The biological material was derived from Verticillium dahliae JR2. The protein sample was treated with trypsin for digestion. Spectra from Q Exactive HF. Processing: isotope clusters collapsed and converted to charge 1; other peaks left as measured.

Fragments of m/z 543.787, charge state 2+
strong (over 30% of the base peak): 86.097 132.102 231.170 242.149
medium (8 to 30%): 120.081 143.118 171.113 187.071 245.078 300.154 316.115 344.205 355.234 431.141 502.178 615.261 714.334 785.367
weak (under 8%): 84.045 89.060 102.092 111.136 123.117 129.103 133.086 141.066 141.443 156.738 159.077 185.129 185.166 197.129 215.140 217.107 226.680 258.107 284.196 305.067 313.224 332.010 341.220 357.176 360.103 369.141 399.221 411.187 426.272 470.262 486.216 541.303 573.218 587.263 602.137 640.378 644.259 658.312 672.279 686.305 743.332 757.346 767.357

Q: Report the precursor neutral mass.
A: 1085.559 Da, i.e. (m/z − 1.00728) × 2.

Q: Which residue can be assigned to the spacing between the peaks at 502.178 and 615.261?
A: They sit 113.083 apart, and that matches leucine or isoleucine (L/I) (residue mass 113.084).

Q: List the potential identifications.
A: ADEDAIVAAVL
P(correct): 99%
Other candidates: none found

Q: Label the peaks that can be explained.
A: y1+ 132.102 | y2+ 231.170 | b2+ 187.071 | b3+ 316.115 | b4+ 431.141 | b5+ 502.178 | b6+ 615.261 | b7+ 714.334 | b8+ 785.367 | y3-H2O+ 284.196 | y4-H2O+ 355.234 | b8-H2O+ 767.357 | a2+ 159.077 | a6+ 587.263 | int(VA-CO) 143.118 | int(VA) 171.113 | int(AI) 185.129 | int(VAA) 242.149 | int(DE) 245.078 | int(DAI) 300.154 | int(VAAV) 341.220 | int(DED) 360.103 | int(DAIV) 399.221 | immonium E-H2O 84.045 | immonium L/I 86.097